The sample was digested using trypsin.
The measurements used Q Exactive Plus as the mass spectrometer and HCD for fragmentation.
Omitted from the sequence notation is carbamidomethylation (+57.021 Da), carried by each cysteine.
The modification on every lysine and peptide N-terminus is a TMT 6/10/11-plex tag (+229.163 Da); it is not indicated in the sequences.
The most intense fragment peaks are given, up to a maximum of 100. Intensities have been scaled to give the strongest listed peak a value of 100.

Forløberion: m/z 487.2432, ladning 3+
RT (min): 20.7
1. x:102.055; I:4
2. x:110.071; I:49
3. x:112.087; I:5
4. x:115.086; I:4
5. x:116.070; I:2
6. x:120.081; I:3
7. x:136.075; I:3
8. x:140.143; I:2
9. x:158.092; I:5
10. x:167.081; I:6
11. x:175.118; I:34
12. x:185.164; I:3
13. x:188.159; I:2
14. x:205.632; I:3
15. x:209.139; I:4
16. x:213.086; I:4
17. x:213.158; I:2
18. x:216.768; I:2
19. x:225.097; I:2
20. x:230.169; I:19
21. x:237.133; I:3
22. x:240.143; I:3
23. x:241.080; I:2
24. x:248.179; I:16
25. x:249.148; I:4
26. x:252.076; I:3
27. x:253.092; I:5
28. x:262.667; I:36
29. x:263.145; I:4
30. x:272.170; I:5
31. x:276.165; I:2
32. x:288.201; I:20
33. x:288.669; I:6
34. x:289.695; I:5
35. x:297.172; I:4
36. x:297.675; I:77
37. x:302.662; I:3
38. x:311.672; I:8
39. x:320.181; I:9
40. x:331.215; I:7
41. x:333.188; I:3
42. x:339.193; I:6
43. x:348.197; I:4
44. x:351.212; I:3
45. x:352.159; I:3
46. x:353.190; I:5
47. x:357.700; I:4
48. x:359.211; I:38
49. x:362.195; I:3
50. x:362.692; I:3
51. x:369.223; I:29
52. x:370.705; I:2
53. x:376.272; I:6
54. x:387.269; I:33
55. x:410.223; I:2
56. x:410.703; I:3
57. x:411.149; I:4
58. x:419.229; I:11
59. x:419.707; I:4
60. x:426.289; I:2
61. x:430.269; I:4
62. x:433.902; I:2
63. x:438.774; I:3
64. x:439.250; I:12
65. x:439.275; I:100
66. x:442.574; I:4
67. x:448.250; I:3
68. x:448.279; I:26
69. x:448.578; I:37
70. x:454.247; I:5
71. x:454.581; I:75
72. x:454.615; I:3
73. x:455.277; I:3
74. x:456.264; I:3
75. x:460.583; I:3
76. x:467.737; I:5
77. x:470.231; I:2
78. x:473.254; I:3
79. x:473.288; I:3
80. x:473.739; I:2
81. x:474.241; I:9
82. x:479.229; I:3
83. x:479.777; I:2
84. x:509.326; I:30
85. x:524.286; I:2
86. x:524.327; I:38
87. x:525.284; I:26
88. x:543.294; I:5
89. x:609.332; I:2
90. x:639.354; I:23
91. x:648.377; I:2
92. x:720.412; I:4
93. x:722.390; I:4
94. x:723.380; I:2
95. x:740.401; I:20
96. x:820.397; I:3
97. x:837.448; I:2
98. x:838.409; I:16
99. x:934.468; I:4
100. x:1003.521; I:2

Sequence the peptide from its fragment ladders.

The precursor ion (m/z 487.2432, charge 3+) has a neutral mass of 1458.708 Da.

Starting from water plus a proton (19.018), the y series reads from the C-terminus:
y1 175.118: +156.100 = R
y2 288.201: +113.083 = L/I
y3 387.269: +99.068 = V
y4 524.327: +137.058 = H
y5 639.354: +115.027 = D
y6 740.401: +101.047 = T
y7 837.448: +97.047 = P
From the last y ion up to MH+: 622.27 = residues not identified by this step

b series, N-terminal residue first, counted from a proton (1.007):
b1 359.211: +358.204 = E with the terminal +229.16
b2 456.264: +97.053 = P

From b 456.264, y 837.448 and the neutral mass: 167.01 = S(+79.97)

The peptide in the match is EPS(ph)PTDHVIR, at 1458.707 Da by calculation. Note that the steps do not separate L from I.

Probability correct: 0.99
Fragment assignments:
ion	m/z
y1	175.118
y2	288.201
y3	387.269
y4	524.327
y4(2+)	262.667
y5	639.354
y5(2+)	320.181
y6	740.401
y6(2+)	370.705
y7	837.448
y7(2+)	419.229
b1	359.211
b2	456.264
y1-NH3	158.092
y6-H2O	722.390
y7-H2O(2+)	410.223
y9-H3PO4	1003.521
b3-H3PO4	525.284
b5-H3PO4	723.380
b6-H3PO4	838.409
a1	331.215
precursor-H3PO4(3+)	454.581
internal VI-CO	185.164
internal HV-CO	209.139
internal VI	213.158
internal DH-CO	225.097
internal HV	237.133
internal DH	253.092
internal DHV	352.159
Imm-E	102.055
Imm-H	110.071
Imm-R-NH3	112.087
cleaved tag	230.169